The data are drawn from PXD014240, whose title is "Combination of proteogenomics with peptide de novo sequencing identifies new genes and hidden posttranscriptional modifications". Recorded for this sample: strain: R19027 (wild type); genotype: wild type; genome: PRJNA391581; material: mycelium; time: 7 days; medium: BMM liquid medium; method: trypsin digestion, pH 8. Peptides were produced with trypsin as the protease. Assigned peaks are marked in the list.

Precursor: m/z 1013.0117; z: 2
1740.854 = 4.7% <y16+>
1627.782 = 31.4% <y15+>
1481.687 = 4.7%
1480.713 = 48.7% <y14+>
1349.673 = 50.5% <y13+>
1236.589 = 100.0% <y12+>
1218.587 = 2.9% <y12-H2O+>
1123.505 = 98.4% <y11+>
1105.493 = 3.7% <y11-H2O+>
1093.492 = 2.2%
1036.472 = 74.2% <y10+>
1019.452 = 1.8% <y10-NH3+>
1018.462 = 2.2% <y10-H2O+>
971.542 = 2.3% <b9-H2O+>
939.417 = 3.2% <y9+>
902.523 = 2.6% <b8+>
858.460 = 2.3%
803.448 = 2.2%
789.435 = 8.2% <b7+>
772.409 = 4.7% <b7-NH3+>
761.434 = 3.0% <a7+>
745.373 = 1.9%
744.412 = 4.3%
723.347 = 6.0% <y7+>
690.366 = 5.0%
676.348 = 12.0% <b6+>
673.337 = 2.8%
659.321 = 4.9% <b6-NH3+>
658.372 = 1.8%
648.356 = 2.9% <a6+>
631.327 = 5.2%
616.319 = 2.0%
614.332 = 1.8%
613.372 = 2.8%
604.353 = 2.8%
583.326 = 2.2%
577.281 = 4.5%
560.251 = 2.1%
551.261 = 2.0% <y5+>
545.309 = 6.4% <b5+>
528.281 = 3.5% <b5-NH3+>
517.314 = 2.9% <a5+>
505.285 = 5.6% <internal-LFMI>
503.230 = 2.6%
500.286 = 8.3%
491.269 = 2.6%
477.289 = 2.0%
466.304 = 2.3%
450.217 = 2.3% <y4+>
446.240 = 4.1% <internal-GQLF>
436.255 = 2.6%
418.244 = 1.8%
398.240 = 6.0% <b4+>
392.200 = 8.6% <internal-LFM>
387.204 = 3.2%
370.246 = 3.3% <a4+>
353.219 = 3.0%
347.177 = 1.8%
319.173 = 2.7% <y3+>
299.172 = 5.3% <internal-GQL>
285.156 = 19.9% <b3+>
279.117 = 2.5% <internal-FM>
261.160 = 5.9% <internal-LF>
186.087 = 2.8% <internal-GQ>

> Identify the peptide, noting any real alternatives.
VGQLFMIISPSEATTMSGR
Probability: 99%